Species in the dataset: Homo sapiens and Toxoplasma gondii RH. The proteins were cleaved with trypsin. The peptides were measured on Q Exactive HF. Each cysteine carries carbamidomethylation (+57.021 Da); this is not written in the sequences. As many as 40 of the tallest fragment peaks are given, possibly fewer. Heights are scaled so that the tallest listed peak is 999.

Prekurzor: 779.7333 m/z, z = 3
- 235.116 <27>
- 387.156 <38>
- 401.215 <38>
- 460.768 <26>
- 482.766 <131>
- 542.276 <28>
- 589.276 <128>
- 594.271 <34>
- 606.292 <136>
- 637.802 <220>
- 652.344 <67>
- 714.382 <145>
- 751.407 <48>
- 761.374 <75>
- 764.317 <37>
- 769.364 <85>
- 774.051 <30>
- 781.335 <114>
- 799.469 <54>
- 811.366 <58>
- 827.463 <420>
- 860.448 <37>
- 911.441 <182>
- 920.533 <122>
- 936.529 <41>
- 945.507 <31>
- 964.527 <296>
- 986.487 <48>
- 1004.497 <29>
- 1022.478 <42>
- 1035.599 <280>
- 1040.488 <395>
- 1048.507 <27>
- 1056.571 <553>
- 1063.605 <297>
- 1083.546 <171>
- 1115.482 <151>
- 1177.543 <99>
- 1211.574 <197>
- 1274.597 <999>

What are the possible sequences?
RDDLTIIHVPHECVGYVTGR - 0.99

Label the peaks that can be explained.
1274.597 → y11
827.463 → b7
1040.488 → y9
964.527 → b8
637.802 → y11++
911.441 → y8
714.382 → b6
482.766 → b8++
589.276 → y10++
1177.543 → y10
652.344 → y6
799.469 → a7
751.407 → y7
1022.478 → y9-H2O
936.529 → a8
774.051 → prec-NH3+++

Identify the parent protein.
KH domain-containing protein (BN1205_061360, A0A0F7V9W8, Toxoplasma gondii), residues 191 to 210; it is shared, with other genes numbering 1.

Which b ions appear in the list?
b6, b7 and b8.